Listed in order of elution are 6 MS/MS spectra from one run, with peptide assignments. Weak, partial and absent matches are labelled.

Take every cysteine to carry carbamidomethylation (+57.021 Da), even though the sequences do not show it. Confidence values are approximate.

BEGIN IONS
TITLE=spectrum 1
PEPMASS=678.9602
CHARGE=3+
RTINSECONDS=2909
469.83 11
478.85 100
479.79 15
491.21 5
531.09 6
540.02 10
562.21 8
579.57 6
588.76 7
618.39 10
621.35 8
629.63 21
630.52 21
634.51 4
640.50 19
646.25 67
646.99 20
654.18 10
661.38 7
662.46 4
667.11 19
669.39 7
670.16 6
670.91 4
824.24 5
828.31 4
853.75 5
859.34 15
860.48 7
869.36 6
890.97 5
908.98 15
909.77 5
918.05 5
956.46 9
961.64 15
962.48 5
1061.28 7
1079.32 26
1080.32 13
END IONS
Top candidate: ISEDSN[+0.9840]HGS[+79.9663]APPSLASDAAK
ID confidence: 65%
Lower-ranked matches: something unlisted 35%
Annotation: 562.21 -> y6; 859.34 -> y9; 956.46 -> y10; 478.85 -> y10(2+); 918.05 -> y18(2+); 961.64 -> y19(2+); 1079.32 -> b10; 824.24 -> b8-17; 1061.28 -> b10-18; 540.02 -> b10(2+) or b11-98(2+); 646.25 -> prec-98(3+); 1080.32 -> b10 isotope

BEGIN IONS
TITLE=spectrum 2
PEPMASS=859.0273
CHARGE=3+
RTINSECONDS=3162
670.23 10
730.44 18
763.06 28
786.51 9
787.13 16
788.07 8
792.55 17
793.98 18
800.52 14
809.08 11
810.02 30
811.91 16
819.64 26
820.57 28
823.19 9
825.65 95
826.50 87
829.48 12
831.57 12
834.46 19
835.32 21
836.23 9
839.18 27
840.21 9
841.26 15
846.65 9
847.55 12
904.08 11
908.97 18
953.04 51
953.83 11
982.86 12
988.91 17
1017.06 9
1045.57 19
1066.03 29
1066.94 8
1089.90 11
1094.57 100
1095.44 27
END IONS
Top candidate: SEAVGPEPGS[+79.9663]SGEETS[+79.9663]DAVVPEKR at M+1
ID confidence: 25%
Lower-ranked matches: SEAVGPEPGSS[+79.9663]GEETS[+79.9663]DAVVPEKR at M+1 20%; SEAVGPEPGS[+79.9663]S[+79.9663]GEETSDAVVPEKR at M+1 15%; SEAVGPEPGS[+79.9663]SGEET[+79.9663]SDAVVPEKR at M+1 10%; something unlisted 30%
Annotation for the first candidate: 792.55 -> y14(2+); 953.04 -> y17(2+); 1066.03 -> y19(2+); 1094.57 -> y20(2+); 670.23 -> b7; 831.57 -> b16(2+); 825.65 -> prec-98(3+)

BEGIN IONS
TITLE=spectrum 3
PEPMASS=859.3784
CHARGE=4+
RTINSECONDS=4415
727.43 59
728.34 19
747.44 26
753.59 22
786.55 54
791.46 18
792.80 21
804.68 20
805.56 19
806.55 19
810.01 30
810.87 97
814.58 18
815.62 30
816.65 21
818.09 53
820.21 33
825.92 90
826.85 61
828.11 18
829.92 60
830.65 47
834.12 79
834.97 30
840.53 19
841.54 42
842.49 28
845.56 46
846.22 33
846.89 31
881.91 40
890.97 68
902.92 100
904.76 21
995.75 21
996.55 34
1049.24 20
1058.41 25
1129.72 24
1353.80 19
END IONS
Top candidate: LDGETAS[+79.9663]DSES[+79.9663]RAETAPLPTSVDDTPEVLNR at M+2
ID confidence: 10%
Lower-ranked matches: LDGETAS[+79.9663]DS[+79.9663]ESRAETAPLPTSVDDTPEVLNR at M+2 10%; LDGETASDS[+79.9663]ES[+79.9663]RAETAPLPTSVDDTPEVLNR at M+2 10%; LDGET[+79.9663]ASDSES[+79.9663]RAETAPLPTSVDDTPEVLNR at M+2 5%; something unlisted 65%
Annotation for the first candidate: 727.43 -> y6; 1058.41 -> y9; 804.68 -> b14(2+); 890.97 -> b16(2+); 1353.80 -> b25(2+); 806.55 -> b15-98(2+); 1129.72 -> b21-18(2+); 995.75 -> b19-98(2+) or b18(2+); 728.34 -> y6 isotope

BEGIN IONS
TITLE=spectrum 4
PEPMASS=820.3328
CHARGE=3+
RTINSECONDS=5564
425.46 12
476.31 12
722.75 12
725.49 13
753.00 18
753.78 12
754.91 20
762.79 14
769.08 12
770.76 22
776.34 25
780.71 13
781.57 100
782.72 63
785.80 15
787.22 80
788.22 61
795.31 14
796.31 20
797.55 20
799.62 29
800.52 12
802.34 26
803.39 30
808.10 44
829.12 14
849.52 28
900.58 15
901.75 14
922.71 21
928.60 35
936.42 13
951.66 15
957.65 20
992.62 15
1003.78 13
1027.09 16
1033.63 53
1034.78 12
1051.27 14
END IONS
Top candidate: no peptide assigned

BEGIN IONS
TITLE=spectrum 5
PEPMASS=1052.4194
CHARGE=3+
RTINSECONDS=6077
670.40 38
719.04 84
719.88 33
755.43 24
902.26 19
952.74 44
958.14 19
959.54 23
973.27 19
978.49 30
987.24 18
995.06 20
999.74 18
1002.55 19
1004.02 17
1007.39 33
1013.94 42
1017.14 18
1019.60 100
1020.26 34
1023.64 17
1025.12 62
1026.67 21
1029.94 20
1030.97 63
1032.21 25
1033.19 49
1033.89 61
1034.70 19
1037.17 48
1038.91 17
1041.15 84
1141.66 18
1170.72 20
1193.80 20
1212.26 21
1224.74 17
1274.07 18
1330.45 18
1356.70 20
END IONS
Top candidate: unknown

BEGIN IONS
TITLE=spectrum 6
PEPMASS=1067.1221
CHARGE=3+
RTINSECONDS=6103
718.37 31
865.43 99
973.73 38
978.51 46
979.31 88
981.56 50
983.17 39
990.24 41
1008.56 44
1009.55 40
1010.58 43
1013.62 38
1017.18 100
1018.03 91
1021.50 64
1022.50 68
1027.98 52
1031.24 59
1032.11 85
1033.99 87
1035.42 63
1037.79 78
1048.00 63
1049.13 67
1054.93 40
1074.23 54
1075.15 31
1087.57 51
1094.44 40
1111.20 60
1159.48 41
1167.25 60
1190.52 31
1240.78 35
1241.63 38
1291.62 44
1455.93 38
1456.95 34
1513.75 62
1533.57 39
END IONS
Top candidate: VYQTSPTDEDEEDDESS[+79.9663]AAALFTSELLR at M+1
ID confidence: 25%
Lower-ranked matches: VYQTS[+79.9663]PTDEDEEDDESSAAALFTSELLR at M+1 15%; VYQTSPTDEDEEDDES[+79.9663]SAAALFTSELLR at M+1 15%; something unlisted 45%
Annotation for the first candidate: 718.37 -> y6; 865.43 -> y7; 978.51 -> y8; 1032.11 -> y18(2+); 1021.50 -> b9; 1111.20 -> b20(2+); 1291.62 -> b23(2+); 1455.93 -> b26(2+); 1033.99 -> prec-98(3+)

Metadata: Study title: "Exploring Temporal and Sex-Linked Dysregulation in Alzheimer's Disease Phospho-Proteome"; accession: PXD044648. The sample under study is from Mus musculus. Experimental condition: material: hippocampus; time: 9 months of age; extract: TiO2-enriched phosphopeptides. Peptides were produced with trypsin as the protease. Mass spectrometer LTQ Orbitrap Elite, fragmentation CID. Fragment masses are of low resolution, good to about 0.5 m/z.